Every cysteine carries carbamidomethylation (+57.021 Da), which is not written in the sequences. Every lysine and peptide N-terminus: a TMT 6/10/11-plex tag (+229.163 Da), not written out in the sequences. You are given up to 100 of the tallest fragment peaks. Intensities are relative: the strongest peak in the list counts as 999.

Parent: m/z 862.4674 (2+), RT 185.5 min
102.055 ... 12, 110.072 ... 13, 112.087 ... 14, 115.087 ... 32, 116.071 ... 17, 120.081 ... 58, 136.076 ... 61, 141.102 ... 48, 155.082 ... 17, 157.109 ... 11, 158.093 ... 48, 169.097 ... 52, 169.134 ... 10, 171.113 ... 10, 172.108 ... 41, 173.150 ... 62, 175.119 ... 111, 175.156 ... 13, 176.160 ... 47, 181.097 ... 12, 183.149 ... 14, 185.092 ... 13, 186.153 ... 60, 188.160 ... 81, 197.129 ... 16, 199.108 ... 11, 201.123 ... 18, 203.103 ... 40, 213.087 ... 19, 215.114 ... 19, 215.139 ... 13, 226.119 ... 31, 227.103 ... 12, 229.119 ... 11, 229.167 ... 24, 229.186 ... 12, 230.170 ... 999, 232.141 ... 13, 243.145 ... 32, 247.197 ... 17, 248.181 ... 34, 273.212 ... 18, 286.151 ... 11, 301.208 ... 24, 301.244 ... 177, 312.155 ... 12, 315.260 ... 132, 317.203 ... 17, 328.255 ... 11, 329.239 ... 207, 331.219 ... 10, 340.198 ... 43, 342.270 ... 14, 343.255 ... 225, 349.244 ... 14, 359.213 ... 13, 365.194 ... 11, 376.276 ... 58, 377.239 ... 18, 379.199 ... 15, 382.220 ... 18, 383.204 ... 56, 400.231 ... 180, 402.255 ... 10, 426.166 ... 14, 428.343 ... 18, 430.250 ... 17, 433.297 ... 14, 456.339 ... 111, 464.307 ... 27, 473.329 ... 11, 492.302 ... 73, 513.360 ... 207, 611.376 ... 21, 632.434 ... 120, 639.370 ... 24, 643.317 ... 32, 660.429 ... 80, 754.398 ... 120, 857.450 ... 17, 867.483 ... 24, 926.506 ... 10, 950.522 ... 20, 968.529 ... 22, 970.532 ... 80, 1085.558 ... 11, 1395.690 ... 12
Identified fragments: {"102.055": "immonium E", "112.087": "immonium R-NH3", "120.081": "immonium F", "136.076": "immonium Y", "157.109": "y(1)-H2O", "158.093": "y(1)-NH3", "175.119": "y(1)", "215.114": "y(2)-NH3", "226.119": "internal PAG", "230.170": "cleaved tag", "232.141": "y(2)", "286.151": "y(3)-NH3", "301.244": "a(1)", "329.239": "b(1)", "382.220": "y(4)-H2O", "383.204": "y(4)-NH3", "400.231": "y(4)", "426.166": "internal YFD", "464.307": "a(2)", "492.302": "b(2)", "611.376": "a(3)", "639.370": "b(3)", "643.317": "y(7)", "754.398": "b(4)", "857.450": "y(9)", "867.483": "b(5)", "950.522": "b(6)-H2O", "968.529": "b(6)", "970.532": "y(10)", "1085.558": "y(11)", "1395.690": "y(13)"}
Rank 1: VYFDITIGGEPAGR [0.99]
Mods: only the fixed ones
Bond coverage: 10 of 13
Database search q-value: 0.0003
Measured neutral mass: 1722.920 Da
Order not shown by the fragments: G8-E10, P11-A12

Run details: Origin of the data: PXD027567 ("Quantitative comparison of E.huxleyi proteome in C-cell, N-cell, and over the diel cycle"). Organism: Emiliania huxleyi. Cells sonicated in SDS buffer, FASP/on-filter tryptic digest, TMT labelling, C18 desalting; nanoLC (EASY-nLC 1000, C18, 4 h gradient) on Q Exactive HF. Digestion was done with trypsin. Precursors were fragmented using HCD; instrument: Q Exactive HF.